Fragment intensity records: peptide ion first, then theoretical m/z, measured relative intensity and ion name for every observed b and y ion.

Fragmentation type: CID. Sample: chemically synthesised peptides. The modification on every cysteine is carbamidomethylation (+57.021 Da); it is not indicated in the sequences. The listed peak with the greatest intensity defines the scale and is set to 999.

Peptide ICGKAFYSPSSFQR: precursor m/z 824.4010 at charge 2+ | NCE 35
274.122, int 90 <b2>
303.178, int 90 <y2>
331.143, int 40 <b3>
404.701, int 20 <y7^2>
420.707, int 20 <b7^2>
450.246, int 40 <y3>
459.238, int 160 <b4>
486.233, int 20 <y8^2>
512.750, int 170 <b9^2>
530.276, int 250 <b5>
537.278, int 50 <y4>
556.266, int 10 <b10^2>
595.285, int 180 <y10^2>
624.310, int 180 <y5>
659.333, int 170 <y11^2>
673.316, int 10 <b12^2>
677.344, int 410 <b6>
687.844, int 330 <y12^2>
721.363, int 779 <y6>
737.345, int 30 <b13^2>
767.859, int 340 <y13^2>
808.395, int 999 <y7>
840.407, int 300 <b7>
927.439, int 350 <b8>
971.458, int 889 <y8>
1111.524, int 30 <b10>
1118.526, int 919 <y9>
1189.564, int 829 <y10>
1198.556, int 30 <b11>
1317.659, int 30 <y11>
1345.625, int 60 <b12>
1374.680, int 150 <y12>
1473.683, int 40 <b13>

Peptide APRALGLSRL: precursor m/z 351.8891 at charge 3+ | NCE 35
132.102, int 53 <y1>
169.097, int 21 <b2>
188.121, int 21 <y3^2>
244.663, int 255 <y4^2>
255.163, int 308 <b5^2>
273.174, int 149 <y5^2>
283.674, int 159 <b6^2>
288.203, int 42 <y2>
325.198, int 32 <b3>
329.716, int 42 <y6^2>
340.216, int 414 <b7^2>
375.235, int 999 <y3>
383.732, int 21 <b8^2>
396.235, int 117 <b4>
443.285, int 202 <y8^2>
461.783, int 159 <b9^2>
488.319, int 159 <y4>
491.811, int 531 <y9^2>
509.319, int 287 <b5>
545.341, int 468 <y5>
566.341, int 202 <b6>

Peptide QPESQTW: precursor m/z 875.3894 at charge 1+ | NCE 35
306.145, int 176 <y2>
355.161, int 118 <b3>
442.193, int 294 <b4>
521.235, int 118 <y4>
570.252, int 529 <b5>
650.278, int 118 <y5>
671.299, int 999 <b6>
747.331, int 118 <y6>

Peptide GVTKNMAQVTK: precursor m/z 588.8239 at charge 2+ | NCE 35
248.160, int 140 <y2>
258.145, int 40 <b3>
347.229, int 110 <y3>
386.240, int 30 <b4>
415.713, int 20 <b8^2>
460.255, int 200 <y8^2>
465.247, int 40 <b9^2>
475.287, int 100 <y4>
500.283, int 60 <b5>
510.779, int 909 <y9^2>
515.771, int 80 <b10^2>
546.325, int 190 <y5>
560.313, int 50 <y10^2>
631.323, int 50 <b6>
677.365, int 220 <y6>
702.360, int 70 <b7>
791.408, int 999 <y7>
830.419, int 140 <b8>
919.503, int 130 <y8>
929.487, int 230 <b9>
1020.551, int 120 <y9>
1030.535, int 120 <b10>

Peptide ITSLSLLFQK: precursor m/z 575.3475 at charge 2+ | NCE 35
215.139, int 190 <b2>
275.171, int 30 <y2>
302.171, int 30 <b3>
415.255, int 70 <b4>
422.240, int 470 <y3>
424.766, int 10 <y7^2>
468.282, int 50 <y8^2>
502.287, int 80 <b5>
518.805, int 100 <y9^2>
535.324, int 310 <y4>
615.371, int 100 <b6>
648.408, int 180 <y5>
728.455, int 240 <b7>
735.440, int 420 <y6>
848.524, int 110 <y7>
875.524, int 60 <b8>
935.556, int 999 <y8>
1003.582, int 110 <b9>
1036.604, int 130 <y9>

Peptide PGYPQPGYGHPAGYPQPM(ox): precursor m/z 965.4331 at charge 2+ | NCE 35
318.145, int 33 <b3>
488.217, int 350 <y4>
543.256, int 150 <b5>
640.309, int 50 <b6>
651.281, int 50 <y5>
694.309, int 50 <y13^2>
697.330, int 33 <b7>
708.302, int 83 <y6>
721.828, int 150 <b14^2>
770.354, int 33 <b15^2>
779.339, int 83 <y7>
806.864, int 233 <y15^2>
834.384, int 999 <b16^2>
860.394, int 83 <b8>
876.392, int 433 <y8>
882.910, int 100 <b17^2>
888.396, int 33 <y16^2>
916.907, int 17 <y17^2>
917.415, int 50 <b9>
1013.451, int 17 <y9>
1054.474, int 616 <b10>
1070.472, int 100 <y10>
1222.564, int 183 <b12>
1233.536, int 17 <y11>
1279.585, int 133 <b13>
1290.557, int 17 <y12>
1387.610, int 350 <y13>
1442.649, int 949 <b14>
1539.702, int 17 <b15>
1612.721, int 33 <y15>
1667.760, int 366 <b16>

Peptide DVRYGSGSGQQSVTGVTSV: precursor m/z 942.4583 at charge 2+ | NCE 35
306.166, int 80 <y3>
371.204, int 120 <b3>
405.234, int 20 <y4>
440.201, int 20 <b9^2>
462.256, int 80 <y5>
534.267, int 70 <b4>
563.304, int 370 <y6>
568.260, int 10 <b11^2>
591.289, int 60 <b5>
661.310, int 30 <b13^2>
662.372, int 80 <y7>
678.321, int 110 <b6>
711.834, int 60 <b14^2>
735.342, int 70 <b7>
740.345, int 160 <b15^2>
749.404, int 110 <y8>
789.879, int 859 <b16^2>
822.374, int 360 <b8>
835.411, int 270 <y17^2>
840.403, int 979 <b17^2>
877.463, int 160 <y9>
879.396, int 70 <b9>
883.919, int 400 <b18^2>
884.945, int 240 <y18^2>
1005.521, int 30 <y10>
1007.454, int 230 <b10>
1062.543, int 70 <y11>
1135.513, int 320 <b11>
1149.575, int 40 <y12>
1206.596, int 110 <y13>
1222.545, int 120 <b12>
1293.628, int 70 <y14>
1321.613, int 999 <b13>
1350.650, int 90 <y15>
1422.661, int 430 <b14>
1479.682, int 80 <b15>
1513.713, int 140 <y16>
1578.751, int 519 <b16>
1679.798, int 20 <b17>

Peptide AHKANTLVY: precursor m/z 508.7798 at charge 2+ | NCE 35
182.081, int 50 <y1>
209.103, int 70 <b2>
281.150, int 120 <y2>
337.198, int 20 <b3>
368.709, int 110 <b7^2>
404.732, int 519 <y7^2>
408.235, int 20 <b4>
418.243, int 999 <b8^2>
473.261, int 50 <y8^2>
522.278, int 30 <b5>
623.326, int 20 <b6>
736.410, int 190 <b7>
808.456, int 100 <y7>
835.478, int 80 <b8>

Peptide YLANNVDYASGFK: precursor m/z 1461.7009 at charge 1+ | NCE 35
438.235, int 60 <y4>
462.235, int 20 <b4>
509.272, int 130 <y5>
576.278, int 30 <b5>
672.335, int 999 <y6>
675.346, int 70 <b6>
787.362, int 549 <y7>
790.373, int 80 <b7>
886.430, int 160 <y8>
953.436, int 90 <b8>
1000.473, int 210 <y9>
1024.473, int 110 <b9>
1111.505, int 60 <b10>
1114.516, int 360 <y10>
1168.527, int 120 <b11>
1185.553, int 639 <y11>
1298.638, int 170 <y12>
1315.595, int 130 <b12>

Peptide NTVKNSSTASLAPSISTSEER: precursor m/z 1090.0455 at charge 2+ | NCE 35
443.261, int 20 <b4>
520.236, int 10 <y4>
557.304, int 20 <b5>
587.807, int 10 <b12^2>
621.284, int 20 <y5>
644.336, int 30 <b6>
708.316, int 140 <y6>
821.400, int 30 <y7>
830.431, int 10 <b17^2>
832.416, int 20 <b8>
868.919, int 10 <y17^2>
903.453, int 40 <b9>
908.432, int 30 <y8>
932.966, int 120 <y18^2>
938.468, int 10 <b19^2>
982.500, int 100 <y19^2>
990.485, int 30 <b10>
1005.485, int 999 <y9>
1033.024, int 30 <y20^2>
1076.522, int 410 <y10>
1103.569, int 50 <b11>
1174.606, int 230 <b12>
1189.606, int 120 <y11>
1271.659, int 20 <b13>
1276.638, int 190 <y12>
1347.675, int 100 <y13>
1358.691, int 20 <b14>
1448.723, int 70 <y14>
1471.775, int 70 <b15>
1535.755, int 70 <y15>
1558.807, int 20 <b16>
1622.787, int 80 <y16>
1736.830, int 160 <y17>
1864.925, int 40 <y18>
1875.929, int 30 <b19>

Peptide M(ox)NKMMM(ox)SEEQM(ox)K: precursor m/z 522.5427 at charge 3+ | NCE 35
261.114, int 182 <b4^2>
262.086, int 91 <b2>
294.148, int 91 <y2>
384.166, int 272 <y6^2>
390.181, int 91 <b3>
400.152, int 545 <b6^2>
422.207, int 272 <y3>
443.668, int 272 <b7^2>
457.683, int 272 <y7^2>
508.189, int 726 <b8^2>
551.249, int 908 <y4>
572.711, int 272 <b9^2>
588.724, int 182 <y9^2>
636.740, int 182 <b10^2>
652.262, int 363 <b5>
652.771, int 726 <y10^2>
680.292, int 363 <y5>
710.258, int 818 <b11^2>
767.324, int 999 <y6>
799.297, int 91 <b6>